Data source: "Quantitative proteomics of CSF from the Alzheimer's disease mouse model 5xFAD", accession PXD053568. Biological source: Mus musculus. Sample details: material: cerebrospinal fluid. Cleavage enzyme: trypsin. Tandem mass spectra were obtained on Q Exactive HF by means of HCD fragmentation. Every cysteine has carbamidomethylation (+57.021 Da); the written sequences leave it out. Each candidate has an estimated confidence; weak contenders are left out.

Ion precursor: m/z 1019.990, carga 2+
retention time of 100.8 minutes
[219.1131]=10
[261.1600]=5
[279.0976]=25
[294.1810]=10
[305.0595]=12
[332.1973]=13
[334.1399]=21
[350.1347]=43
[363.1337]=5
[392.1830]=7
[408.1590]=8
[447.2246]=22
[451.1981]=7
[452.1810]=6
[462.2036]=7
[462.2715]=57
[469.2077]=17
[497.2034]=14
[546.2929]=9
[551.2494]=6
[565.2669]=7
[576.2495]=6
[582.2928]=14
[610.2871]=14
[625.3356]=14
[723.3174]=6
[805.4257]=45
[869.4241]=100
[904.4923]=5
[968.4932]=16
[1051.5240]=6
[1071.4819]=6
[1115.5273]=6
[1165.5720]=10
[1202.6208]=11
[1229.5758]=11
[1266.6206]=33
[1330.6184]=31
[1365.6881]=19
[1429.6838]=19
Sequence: YDAFLVTNM[Oxidation]VPM[Oxidation]YPAFK
How sure: 0.99
PTMs: oxidation on M9 and oxidation on M12; Formula: C96H139N19O26S2; Monoisotopic mass: 2037.9580 Da; Matched intensity: 91%; Bond coverage: 12 of 16; From protein: Autotaxin (Enpp2, Q9R1E6); Location: 693-709; Species: Mus musculus; Measured neutral mass: 2037.965 Da
Assigned peaks:
[219.1131]=10 <int. AF>
[261.1600]=5 <int. FL>
[279.0976]=25 <b_2+>
[294.1810]=10 <y_2+>
[305.0595]=12 <?>
[332.1973]=13 <int. AFL>
[334.1399]=21 <int. DAF>
[350.1347]=43 <b_3+>
[363.1337]=5 <int. TNM[Oxidation]>
[392.1830]=7 <?>
[408.1590]=8 <int. PM[Oxidation]Y>
[447.2246]=22 <int. DAFL>
[451.1981]=7 <?>
[452.1810]=6 <?>
[462.2036]=7 <int. VTNM[Oxidation]>
[462.2715]=57 <y_4+>
[469.2077]=17 <a_4+>
[497.2034]=14 <b_4+>
[546.2929]=9 <?>
[551.2494]=6 <?>
[565.2669]=7 <?>
[576.2495]=6 <int. PM[Oxidation]YPA>
[582.2928]=14 <a_5+>
[610.2871]=14 <b_5+>
[625.3356]=14 <y_5+>
[723.3174]=6 <int. PM[Oxidation]YPAF>
[805.4257]=45 <y_7-CH4SO+>
[869.4241]=100 <y_7+>
[904.4923]=5 <y_8-CH4SO+>
[968.4932]=16 <y_8+>
[1051.5240]=6 <y_9-CH4SO+>
[1071.4819]=6 <b_9+>
[1115.5273]=6 <y_9+>
[1165.5720]=10 <y_10-CH4SO+>
[1202.6208]=11 <?>
[1229.5758]=11 <y_10+>
[1266.6206]=33 <y_11-CH4SO+>
[1330.6184]=31 <y_11+>
[1365.6881]=19 <y_12-CH4SO+>
[1429.6838]=19 <y_12+>